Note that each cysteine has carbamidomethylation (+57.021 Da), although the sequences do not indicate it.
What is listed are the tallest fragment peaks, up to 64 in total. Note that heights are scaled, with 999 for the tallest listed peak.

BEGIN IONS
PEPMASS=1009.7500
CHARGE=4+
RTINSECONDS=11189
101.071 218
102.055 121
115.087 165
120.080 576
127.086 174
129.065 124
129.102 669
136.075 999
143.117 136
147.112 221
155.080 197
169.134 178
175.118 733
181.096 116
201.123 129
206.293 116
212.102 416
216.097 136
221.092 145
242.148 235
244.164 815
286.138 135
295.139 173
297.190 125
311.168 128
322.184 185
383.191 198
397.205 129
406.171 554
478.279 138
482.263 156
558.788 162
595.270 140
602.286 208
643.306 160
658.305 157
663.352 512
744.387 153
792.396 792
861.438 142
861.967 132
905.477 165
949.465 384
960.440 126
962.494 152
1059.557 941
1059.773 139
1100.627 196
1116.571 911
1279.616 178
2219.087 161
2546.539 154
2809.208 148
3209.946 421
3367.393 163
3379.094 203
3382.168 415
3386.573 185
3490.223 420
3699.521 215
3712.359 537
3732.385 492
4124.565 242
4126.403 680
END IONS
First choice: YGGQPVPNFPSKLQVEPAVDTSGVQCYGPGIEGQGVFR picked at isotope +1 (prob. 0.90)
Intensity explained: 47%
Source protein: Filamin-A (FLNA, P21333)
Protein positions: 1235-1272
Protein's organism: Homo sapiens
Fragment ions: 136.08 immonium Y, 1059.56 y10, 1116.57 y11, 792.40 y7, 175.12 y1, 120.08 immonium F, 406.17 b4, 663.35 y6, 212.10 internal GPG, 101.07 immonium Q, 602.29 b6, 383.19 internal PAVD, 322.18 y2, 1279.62 y12, 905.48 y8, 558.79 y11^2+, 962.49 y9, 221.09 b2, 478.28 y4, 286.14 internal AVD, 397.21 internal VEPA, 311.17 internal VPN, 960.44 b9, 102.06 immonium E

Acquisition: Sampled organism(s): Homo sapiens. Conditions of this sample: strain: HUVEC (primary human umbilical vein endothelial cells); material: endothelial cells; treatment: interleukin 1-beta; extract: nuclear protein fraction; method: label-free DDA, Q Exactive. Proteins were proteolysed with trypsin. Dissociation method: HCD.